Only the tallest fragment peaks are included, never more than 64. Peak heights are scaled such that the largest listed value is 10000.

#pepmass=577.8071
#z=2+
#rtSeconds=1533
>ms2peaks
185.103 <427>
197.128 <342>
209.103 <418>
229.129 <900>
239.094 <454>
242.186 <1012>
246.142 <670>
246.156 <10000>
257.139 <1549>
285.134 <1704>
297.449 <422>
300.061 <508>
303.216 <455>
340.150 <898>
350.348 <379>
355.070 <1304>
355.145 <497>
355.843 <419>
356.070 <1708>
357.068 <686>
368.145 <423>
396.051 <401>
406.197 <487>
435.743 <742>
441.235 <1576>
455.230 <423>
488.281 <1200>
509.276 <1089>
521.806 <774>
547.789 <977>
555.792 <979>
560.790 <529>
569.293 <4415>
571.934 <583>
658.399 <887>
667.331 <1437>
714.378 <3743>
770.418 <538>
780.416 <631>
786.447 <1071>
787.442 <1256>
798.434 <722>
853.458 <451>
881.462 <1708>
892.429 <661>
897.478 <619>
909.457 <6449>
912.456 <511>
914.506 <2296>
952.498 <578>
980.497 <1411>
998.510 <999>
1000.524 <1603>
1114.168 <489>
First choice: HFRPELEAR, near certain
Molecular formula: C51H79N17O14 | Precursor mass error: +0.4 ppm | Matched intensity: 63% | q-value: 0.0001 | From protein: NADH dehydrogenase [ubiquinone] flavoprotein 1, mitochondrial (CTHT_0040970, G0SA46) | Organism: Chaetomium thermophilum | Neutral mass: 1153.600 Da | Residues whose order the peaks leave open: P4-E5
Marked peaks:
y2: 246.16
b7: 909.46
p-NH3 2+: 569.29
y6: 714.38
a7: 881.46
b2: 285.13
y8-NH3: 1000.52
b3: 441.24
a2: 257.14
b5: 667.33
b8: 980.50
y4: 488.28
y8 2+: 509.28
y2-NH3: 229.13
y7 2+: 435.74
b7-NH3: 892.43
b6: 780.42
a8: 952.50
y7-NH3: 853.46
b7 2+: 455.23

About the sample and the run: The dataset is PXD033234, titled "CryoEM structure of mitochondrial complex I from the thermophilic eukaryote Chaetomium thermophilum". organism=Thermochaetoides thermophila. Sample conditions: material: purified mitochondrial complex I. Peptides were produced with trypsin as the protease. Acquired on Orbitrap Fusion Lumos with HCD.